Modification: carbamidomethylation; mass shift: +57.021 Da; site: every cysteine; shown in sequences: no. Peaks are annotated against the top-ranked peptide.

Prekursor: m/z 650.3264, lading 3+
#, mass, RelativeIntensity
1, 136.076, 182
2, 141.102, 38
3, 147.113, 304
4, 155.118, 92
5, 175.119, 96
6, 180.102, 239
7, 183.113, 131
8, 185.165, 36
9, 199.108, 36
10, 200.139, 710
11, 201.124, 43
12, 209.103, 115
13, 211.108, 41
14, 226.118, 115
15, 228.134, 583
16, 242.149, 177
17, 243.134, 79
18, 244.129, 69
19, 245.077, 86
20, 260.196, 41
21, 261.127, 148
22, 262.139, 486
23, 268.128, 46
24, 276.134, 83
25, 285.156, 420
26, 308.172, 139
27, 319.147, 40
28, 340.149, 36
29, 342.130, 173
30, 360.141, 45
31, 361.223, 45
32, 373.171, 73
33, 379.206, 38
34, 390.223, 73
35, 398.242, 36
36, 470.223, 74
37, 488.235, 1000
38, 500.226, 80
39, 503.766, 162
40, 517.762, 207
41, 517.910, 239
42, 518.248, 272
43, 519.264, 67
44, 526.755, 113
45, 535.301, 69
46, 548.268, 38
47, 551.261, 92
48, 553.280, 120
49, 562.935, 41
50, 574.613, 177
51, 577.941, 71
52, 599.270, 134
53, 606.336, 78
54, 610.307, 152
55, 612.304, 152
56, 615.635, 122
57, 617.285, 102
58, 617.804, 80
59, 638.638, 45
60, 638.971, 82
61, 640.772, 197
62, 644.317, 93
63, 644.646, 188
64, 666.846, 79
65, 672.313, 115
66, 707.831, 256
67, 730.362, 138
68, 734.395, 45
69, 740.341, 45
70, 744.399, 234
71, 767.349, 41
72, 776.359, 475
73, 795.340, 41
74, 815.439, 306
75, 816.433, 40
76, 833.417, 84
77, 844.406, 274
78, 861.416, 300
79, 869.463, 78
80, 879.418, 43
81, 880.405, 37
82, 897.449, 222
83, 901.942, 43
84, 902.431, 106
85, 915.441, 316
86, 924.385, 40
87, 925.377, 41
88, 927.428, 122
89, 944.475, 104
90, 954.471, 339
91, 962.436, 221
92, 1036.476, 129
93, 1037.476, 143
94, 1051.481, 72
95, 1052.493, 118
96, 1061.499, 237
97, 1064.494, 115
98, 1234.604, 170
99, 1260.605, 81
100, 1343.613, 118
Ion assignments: 147.113 [y1 +K], 262.139 [y2 +D], 488.235 [y4 +PE], 730.362 [y6 +LE], 844.406 [y7 +N], 915.441 [y8 +A], 1052.493 [y9 +H], 526.755 [y9^2+], 1343.613 [y12 +GAY], 672.313 [y12^2+], 707.831 [y13^2+ +A], 776.359 [y14^2+ +H], 861.416 [y16^2+ +GI], 574.613 [y16^3+], 612.304 [y17^3+ +L], 228.134 [b2 +NL], 285.156 [b3 +G], 398.242 [b4 +I], 535.301 [b5 +H], 606.336 [b6 +A], 734.395 [b8 +GA], 897.449 [b9 +Y], 517.762 [b10^2+ +H], 553.280 [b11^2+ +A], 610.307 [b12^2+ +N], 666.846 [b13^2+ +L], 244.129 [y2-18], 373.171 [y3-18], 470.223 [y4-18], 599.270 [y5-18], 211.108 [b2-17], 268.128 [b3-17], 200.139 [a2], 869.463 [a9], 644.317 [prec-18^3+], 644.646 [prec-17^3+], 209.103 [int. HA], 243.134 [int. LE], 245.077 [int. ED], 308.172 [int. GIH], 342.130 [int. PED], 379.206 [int. GIHA], 136.076 [imm(Y)]
Proposed peptide: NLGIHAGAYHANLEPEDK
Assignment confidence: highly likely, 90%
Competing matches: none found
PTMs: none
Chemical formula: C85H129N25O28
Intensity explained: 59%
Source protein: ATP-dependent DNA helicase Q1 (RECQL, P46063)
Observed mass: 1947.957 Da

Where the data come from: Source species: Homo sapiens. Conditions of this sample: material: peripheral blood mononuclear cell nuclear extract; treatment: none (nuclear proteome); extract: nuclear extract, FASP digest; method: label-free, SAX fractionation; fraction: SAX pH 8. The fragments were produced by HCD.